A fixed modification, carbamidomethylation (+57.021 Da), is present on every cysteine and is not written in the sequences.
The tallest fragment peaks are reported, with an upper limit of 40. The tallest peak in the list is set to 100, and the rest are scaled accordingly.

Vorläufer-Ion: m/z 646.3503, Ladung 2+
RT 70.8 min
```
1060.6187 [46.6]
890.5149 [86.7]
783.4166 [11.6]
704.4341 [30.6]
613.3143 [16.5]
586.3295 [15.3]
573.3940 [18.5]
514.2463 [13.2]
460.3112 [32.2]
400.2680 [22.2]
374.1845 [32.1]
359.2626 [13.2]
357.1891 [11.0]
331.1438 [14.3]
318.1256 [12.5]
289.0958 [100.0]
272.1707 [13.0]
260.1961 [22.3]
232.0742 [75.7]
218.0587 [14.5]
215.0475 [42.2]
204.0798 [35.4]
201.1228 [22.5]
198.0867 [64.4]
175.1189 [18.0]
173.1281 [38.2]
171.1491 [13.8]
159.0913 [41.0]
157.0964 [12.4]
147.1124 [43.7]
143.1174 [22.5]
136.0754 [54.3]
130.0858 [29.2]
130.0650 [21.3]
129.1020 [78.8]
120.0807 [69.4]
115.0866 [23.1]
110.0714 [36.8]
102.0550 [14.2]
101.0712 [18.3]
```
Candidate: ACGIWMITVLK
ID confidence: near certain
PTMs: only the fixed ones; Theoretical neutral mass: 1290.6828 Da; Error: +2.5 ppm; Explained intensity: 59%; Protein: Maestro heat-like repeat-containing protein family member 2B (MROH2B, Q7Z745); Observed mass: 1290.686 Da; Order not fixed by the main ion series: A1-C2
Annotation: 289.0958 b(3)+; 890.5149 y(7)+; 129.1020 y(1)-H2O+; 232.0742 b(2)+; 1060.6187 y(9)+; 147.1124 y(1)+; 159.0913 Imm-W; 173.1281 TV-CO internal; 204.0798 a(2)+; 460.3112 y(4)+; 704.4341 y(6)+; 130.0858 y(1)-NH3+; 201.1228 TV internal; 260.1961 y(2)+; 573.3940 y(5)+; 218.0587 CG internal; 331.1438 CGI internal; 359.2626 y(3)+; 318.1256 WM internal; 357.1891 GIW internal

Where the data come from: Sample: Homo sapiens. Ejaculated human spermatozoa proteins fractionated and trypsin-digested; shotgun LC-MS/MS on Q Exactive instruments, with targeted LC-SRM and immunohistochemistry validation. Conditions of this sample: material: ejaculated spermatozoa. The digesting enzyme was trypsin. The method of fragmentation was HCD.